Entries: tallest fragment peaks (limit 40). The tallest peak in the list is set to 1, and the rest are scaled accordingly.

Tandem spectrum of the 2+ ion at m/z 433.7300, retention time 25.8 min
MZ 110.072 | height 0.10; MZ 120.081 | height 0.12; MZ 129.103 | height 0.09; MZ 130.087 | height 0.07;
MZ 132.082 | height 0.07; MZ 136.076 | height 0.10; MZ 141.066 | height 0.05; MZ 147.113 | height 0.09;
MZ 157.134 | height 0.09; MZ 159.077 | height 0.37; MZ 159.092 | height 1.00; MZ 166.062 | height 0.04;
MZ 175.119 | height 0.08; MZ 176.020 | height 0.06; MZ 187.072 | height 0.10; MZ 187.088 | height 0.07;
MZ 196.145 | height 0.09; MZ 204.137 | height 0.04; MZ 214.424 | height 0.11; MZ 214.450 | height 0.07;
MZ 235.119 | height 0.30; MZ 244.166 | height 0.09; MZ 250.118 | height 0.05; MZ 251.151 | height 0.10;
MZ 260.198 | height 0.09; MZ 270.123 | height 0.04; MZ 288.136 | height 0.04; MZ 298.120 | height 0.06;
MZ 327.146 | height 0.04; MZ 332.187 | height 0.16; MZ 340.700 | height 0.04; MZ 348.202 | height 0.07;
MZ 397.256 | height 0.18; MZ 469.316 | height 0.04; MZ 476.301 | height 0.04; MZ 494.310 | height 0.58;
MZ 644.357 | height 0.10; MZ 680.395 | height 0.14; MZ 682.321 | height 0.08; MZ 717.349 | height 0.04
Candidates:
1) DAWPHLK, near certain, 99%
Mods: none
Theoretical neutral mass: 865.4446 Da
Precursor error: +0.9 ppm
Matched intensity: 69%
Backbone bonds with an ion: 5 of 6
Neutral mass: 865.445 Da
Residues whose order the peaks leave open: D1-A2
Peak annotations:
MZ 110.072 | height 0.10 | ion H immonium; MZ 120.081 | height 0.12 | ion n/a; MZ 129.103 | height 0.09 | ion y1-H2O; MZ 130.087 | height 0.07 | ion y1-NH3;
MZ 132.082 | height 0.07 | ion n/a; MZ 136.076 | height 0.10 | ion n/a; MZ 141.066 | height 0.05 | ion n/a; MZ 147.113 | height 0.09 | ion y1;
MZ 157.134 | height 0.09 | ion n/a; MZ 159.077 | height 0.37 | ion a2; MZ 159.092 | height 1.00 | ion W immonium; MZ 166.062 | height 0.04 | ion n/a;
MZ 175.119 | height 0.08 | ion n/a; MZ 176.020 | height 0.06 | ion n/a; MZ 187.072 | height 0.10 | ion b2; MZ 187.088 | height 0.07 | ion n/a;
MZ 196.145 | height 0.09 | ion n/a; MZ 204.137 | height 0.04 | ion n/a; MZ 214.424 | height 0.11 | ion n/a; MZ 214.450 | height 0.07 | ion n/a;
MZ 235.119 | height 0.30 | ion internal PH; MZ 244.166 | height 0.09 | ion n/a; MZ 250.118 | height 0.05 | ion n/a; MZ 251.151 | height 0.10 | ion internal HL;
MZ 260.198 | height 0.09 | ion y2; MZ 270.123 | height 0.04 | ion n/a; MZ 288.136 | height 0.04 | ion n/a; MZ 298.120 | height 0.06 | ion n/a;
MZ 327.146 | height 0.04 | ion n/a; MZ 332.187 | height 0.16 | ion y5-NH3++; MZ 340.700 | height 0.04 | ion y5++; MZ 348.202 | height 0.07 | ion internal PHL;
MZ 397.256 | height 0.18 | ion y3; MZ 469.316 | height 0.04 | ion n/a; MZ 476.301 | height 0.04 | ion y4-H2O; MZ 494.310 | height 0.58 | ion y4;
MZ 644.357 | height 0.10 | ion n/a; MZ 680.395 | height 0.14 | ion y5; MZ 682.321 | height 0.08 | ion n/a; MZ 717.349 | height 0.04 | ion n/a

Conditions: Biological source: Danio rerio. Sample conditions: material: gastrointestinal tract. Proteins were subjected to digestion with trypsin. Fragment spectra were generated by HCD and measured on Q Exactive HF.